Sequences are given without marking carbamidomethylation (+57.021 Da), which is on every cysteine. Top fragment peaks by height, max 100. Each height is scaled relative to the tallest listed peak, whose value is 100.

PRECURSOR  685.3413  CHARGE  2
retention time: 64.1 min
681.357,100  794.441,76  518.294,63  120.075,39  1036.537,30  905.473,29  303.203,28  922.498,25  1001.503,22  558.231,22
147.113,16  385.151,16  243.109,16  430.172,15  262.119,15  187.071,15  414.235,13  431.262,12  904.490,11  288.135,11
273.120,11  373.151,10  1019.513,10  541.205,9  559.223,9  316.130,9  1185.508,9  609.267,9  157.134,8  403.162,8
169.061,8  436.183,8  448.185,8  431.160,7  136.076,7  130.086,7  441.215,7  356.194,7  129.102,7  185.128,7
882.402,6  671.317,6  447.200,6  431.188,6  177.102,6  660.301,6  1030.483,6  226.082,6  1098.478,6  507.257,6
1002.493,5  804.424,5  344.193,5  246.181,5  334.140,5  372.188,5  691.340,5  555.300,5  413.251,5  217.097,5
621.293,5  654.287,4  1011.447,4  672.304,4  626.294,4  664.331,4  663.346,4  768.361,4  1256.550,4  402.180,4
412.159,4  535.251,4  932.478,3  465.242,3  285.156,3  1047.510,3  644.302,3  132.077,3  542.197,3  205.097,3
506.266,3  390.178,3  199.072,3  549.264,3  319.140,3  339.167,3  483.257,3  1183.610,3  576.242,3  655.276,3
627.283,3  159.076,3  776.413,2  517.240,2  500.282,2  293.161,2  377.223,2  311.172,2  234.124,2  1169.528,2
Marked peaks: y1 +K = 147.11; y2 +V = 246.18; y3 +G = 303.20; y4 +Q = 431.26; y5 +S = 518.29; y6 +Y = 681.36; y7 +L = 794.44; y8 +Q = 922.50; y9 +N = 1036.54; y10 +F = 1183.61; b2 +EG = 187.07; b3 +F = 334.14; b4 +N = 448.19; b5 +Q = 576.24; y1-H2O = 129.10; y1-NH3 = 130.09; y4-H2O = 413.25; y4-NH3 = 414.24; y5-H2O = 500.28; y6-H2O = 663.35; y6-NH3 = 664.33; y8-H2O = 904.49; y8-NH3 = 905.47; y9-NH3 = 1019.51; b2-H2O = 169.06; b3-H2O = 316.13; b4-H2O = 430.17; b4-NH3 = 431.16; b5-H2O = 558.23; b6-H2O = 671.32; b6-NH3 = 672.30; a2 = 159.08; int GF-CO = 177.10; int GF = 205.10; int FN-CO = 234.12; int NQ = 243.11; int FN = 262.12; int SQG = 273.12; int QGV = 285.16; int GFN = 319.14; int NQL = 356.19; int SQGV = 372.19; int FNQ = 390.18; int YSQG = 436.18; int GFNQ = 447.20; imm. Y = 136.08
Top hit: EGFNQLYSQGVK [near certain]
PTMs: none
Chemical formula: C61H92N16O20
Monoisotopic mass: 1368.6674 Da
Precursor mass error: +0.5 ppm
Explained intensity: 67%
Bonds covered: 10 of 11
Protein: Uncharacterized protein (g.15525, A0A1B6F860)
Residues: 67-78
Residues the ladder does not order: E1-G2
Likely co-fragmented peptide: LASSENFDEVMK [z=2] - b2 = 185.13; y3 = 377.22; y4 = 506.27; y5 = 621.29; y6 = 768.36; y7 = 882.40; y8 = 1011.45; y9 = 1098.48; y10 = 1185.51; y11 = 1256.55

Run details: Sample conditions: organism: Cuerna striata; material: spermatostyles (pooled from several males); extract: SDS-PAGE gel slice, in-gel tryptic digest; fraction: gel slice 4. enzyme=trypsin. Acquisition was done on Orbitrap Fusion Lumos.